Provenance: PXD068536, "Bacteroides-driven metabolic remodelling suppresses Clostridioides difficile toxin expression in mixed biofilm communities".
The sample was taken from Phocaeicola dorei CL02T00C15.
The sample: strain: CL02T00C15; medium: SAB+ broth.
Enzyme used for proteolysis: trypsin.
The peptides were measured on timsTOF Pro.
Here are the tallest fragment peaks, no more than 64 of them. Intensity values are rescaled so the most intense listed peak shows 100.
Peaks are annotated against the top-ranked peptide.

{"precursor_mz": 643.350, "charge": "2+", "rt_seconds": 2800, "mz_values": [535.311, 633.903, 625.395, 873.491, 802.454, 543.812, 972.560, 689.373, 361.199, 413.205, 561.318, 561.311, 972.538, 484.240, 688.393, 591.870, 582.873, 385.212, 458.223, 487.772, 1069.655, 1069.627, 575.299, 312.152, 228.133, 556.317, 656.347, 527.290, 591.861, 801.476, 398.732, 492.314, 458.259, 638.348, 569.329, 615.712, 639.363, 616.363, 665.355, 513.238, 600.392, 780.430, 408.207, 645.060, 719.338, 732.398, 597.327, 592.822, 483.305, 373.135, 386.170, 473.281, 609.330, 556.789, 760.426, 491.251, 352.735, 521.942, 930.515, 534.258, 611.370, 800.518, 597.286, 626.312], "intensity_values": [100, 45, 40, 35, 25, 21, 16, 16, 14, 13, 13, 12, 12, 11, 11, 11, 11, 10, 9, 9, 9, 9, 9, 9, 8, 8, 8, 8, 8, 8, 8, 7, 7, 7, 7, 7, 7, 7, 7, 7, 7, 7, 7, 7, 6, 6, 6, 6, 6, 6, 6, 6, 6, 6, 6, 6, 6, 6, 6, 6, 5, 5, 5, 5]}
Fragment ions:
361.199 → y2
561.311 → y4
689.373 → y5
802.454 → y6
873.491 → y7
972.560 → y8
1069.627 → y9
535.311 → y9^2+
592.822 → y10^2+
413.205 → b4
484.240 → b5
597.327 → b6
569.329 → a6
Best match: TDPVAIQSIWR
Match probability: 0.99
Mods: none
Formula: C58H92N16O17
Theoretical neutral mass: 1284.6826 Da
Bonds covered: 8 of 10
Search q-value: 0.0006
Precursor neutral mass: 1284.685 Da